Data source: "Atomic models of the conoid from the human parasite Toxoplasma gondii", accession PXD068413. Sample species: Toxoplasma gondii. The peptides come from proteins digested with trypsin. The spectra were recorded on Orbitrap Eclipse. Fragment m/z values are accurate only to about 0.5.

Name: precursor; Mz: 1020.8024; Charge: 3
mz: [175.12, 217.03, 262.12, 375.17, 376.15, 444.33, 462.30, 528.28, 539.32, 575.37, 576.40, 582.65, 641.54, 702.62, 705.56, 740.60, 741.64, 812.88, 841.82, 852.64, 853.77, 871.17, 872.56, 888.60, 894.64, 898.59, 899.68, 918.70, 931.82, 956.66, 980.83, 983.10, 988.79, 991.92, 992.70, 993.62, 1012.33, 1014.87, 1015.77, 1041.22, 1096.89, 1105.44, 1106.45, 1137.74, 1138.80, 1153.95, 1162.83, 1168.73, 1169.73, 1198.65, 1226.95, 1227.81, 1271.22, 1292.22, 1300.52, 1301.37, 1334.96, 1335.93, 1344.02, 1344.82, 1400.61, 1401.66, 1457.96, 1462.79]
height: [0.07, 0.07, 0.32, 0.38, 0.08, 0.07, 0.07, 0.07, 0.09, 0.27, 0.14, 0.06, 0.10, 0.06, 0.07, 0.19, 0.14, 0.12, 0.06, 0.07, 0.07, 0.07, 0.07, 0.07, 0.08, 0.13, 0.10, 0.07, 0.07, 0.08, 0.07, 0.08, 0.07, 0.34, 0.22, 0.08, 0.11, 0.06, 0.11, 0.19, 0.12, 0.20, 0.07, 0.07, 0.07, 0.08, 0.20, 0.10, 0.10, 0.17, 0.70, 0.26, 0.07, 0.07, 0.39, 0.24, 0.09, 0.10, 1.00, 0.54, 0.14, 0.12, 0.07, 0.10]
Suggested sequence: M(ox)NISFGADQVWNSDSGARPSFSDVPFGR, probability 99%
Monoisotopic mass: 3059.3832 Da
Mass error: +0.7 ppm
Intensity explained: 52%
Backbone bonds with an ion: 14 of 27
From protein: Inner membrane complex protein 18 (TGME49_295360, A0A125YNR8)
Residues: 131-158
Species: Toxoplasma gondii
Observed mass: 3059.385 Da
Residues whose order the peaks leave open: M1-N2, G6-A7, S13-D14, S15-G16, A17-D23, V24-G27
Matched peaks:
175.12: y1
575.37: y5
1335.93: y12
740.60: y14²⁺
841.82: y16²⁺
898.59: y17²⁺
991.92: y18²⁺
1041.22: y19²⁺
1105.44: y20²⁺
1162.83: y21²⁺
1226.95: y23²⁺
1300.52: y24²⁺
1344.02: y25²⁺
1400.61: y26²⁺
262.12: b2
375.17: b3
462.30: b4
1462.79: y14-NH3
444.33: b4-H2O
1014.87: parent-H2O³⁺
376.15: b3 iso1